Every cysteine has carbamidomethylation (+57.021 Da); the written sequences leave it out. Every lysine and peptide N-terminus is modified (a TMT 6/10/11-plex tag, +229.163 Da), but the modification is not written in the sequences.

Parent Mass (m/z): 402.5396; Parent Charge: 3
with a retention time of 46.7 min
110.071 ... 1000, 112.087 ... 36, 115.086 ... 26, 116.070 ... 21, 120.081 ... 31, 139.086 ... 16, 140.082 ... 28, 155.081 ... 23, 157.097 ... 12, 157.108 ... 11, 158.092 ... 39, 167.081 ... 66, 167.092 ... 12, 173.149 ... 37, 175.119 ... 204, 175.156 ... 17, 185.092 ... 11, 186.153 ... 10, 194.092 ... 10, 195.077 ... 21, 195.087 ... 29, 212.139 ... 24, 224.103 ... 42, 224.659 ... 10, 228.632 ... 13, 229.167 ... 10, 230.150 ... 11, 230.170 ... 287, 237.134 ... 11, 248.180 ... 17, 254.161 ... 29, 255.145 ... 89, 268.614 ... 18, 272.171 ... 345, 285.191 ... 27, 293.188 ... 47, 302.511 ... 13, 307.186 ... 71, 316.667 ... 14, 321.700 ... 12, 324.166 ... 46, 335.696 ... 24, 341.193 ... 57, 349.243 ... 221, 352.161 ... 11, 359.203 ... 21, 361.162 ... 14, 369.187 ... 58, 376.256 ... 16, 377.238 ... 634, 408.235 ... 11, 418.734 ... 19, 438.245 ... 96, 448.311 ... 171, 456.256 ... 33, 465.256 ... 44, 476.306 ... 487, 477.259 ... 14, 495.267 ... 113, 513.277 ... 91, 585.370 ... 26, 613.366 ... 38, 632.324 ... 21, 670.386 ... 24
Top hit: FVHGPS(+79.97)PR
Confidence: 99%
Chemical formula: C49[13C]4H82N14[15N]O15P
Theoretical neutral mass: 1204.5957 Da
Precursor mass error: +1.1 ppm
Cleavages seen: 6 of 7
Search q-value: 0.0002
Taxon: Homo sapiens
Precursor neutral mass: 1204.597 Da
Residues the ladder does not order: P5-S6
Matched peaks:
110.071 ... 1000 (immonium H), 112.087 ... 36 (immonium R-17), 115.086 ... 26 (?), 116.070 ... 21 (?), 120.081 ... 31 (immonium F), 139.086 ... 16 (?), 140.082 ... 28 (?), 155.081 ... 23 (int(GP)), 157.097 ... 12 (?), 157.108 ... 11 (y(1)-18), 158.092 ... 39 (y(1)-17), 167.081 ... 66 (?), 167.092 ... 12 (int(HG-28)), 173.149 ... 37 (?), 175.119 ... 204 (y(1)), 175.156 ... 17 (?), 185.092 ... 11 (?), 186.153 ... 10 (?), 194.092 ... 10 (?), 195.077 ... 21 (?), 195.087 ... 29 (int(HG)), 212.139 ... 24 (?), 224.103 ... 42 (?), 224.659 ... 10 (?), 228.632 ... 13 (?), 229.167 ... 10 (?), 230.150 ... 11 (?), 230.170 ... 287 (cleaved tag), 237.134 ... 11 (int(VH)), 248.180 ... 17 (?), 254.161 ... 29 (y(2)-18), 255.145 ... 89 (y(2)-17), 268.614 ... 18 (y(4)^2+), 272.171 ... 345 (y(2)), 285.191 ... 27 (?), 293.188 ... 47 (?), 302.511 ... 13 (?), 307.186 ... 71 (b(3)^2+), 316.667 ... 14 (y(6)-98^2+), 321.700 ... 12 (?), 324.166 ... 46 (?), 335.696 ... 24 (b(4)^2+), 341.193 ... 57 (y(3)-98), 349.243 ... 221 (a(1)), 352.161 ... 11 (?), 359.203 ... 21 (?), 361.162 ... 14 (?), 369.187 ... 58 (?), 376.256 ... 16 (?), 377.238 ... 634 (b(1)), 408.235 ... 11 (?), 418.734 ... 19 (b(6)-98^2+), 438.245 ... 96 (y(4)-98), 448.311 ... 171 (a(2)), 456.256 ... 33 (?), 465.256 ... 44 (?), 476.306 ... 487 (b(2)), 477.259 ... 14 (?), 495.267 ... 113 (y(5)-98), 513.277 ... 91 (?), 585.370 ... 26 (a(3)), 613.366 ... 38 (b(3)), 632.324 ... 21 (y(6)-98), 670.386 ... 24 (b(4))

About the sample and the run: Sampled organism(s): Homo sapiens. The protein sample was treated with trypsin for digestion. The instrument in this experiment was Q Exactive.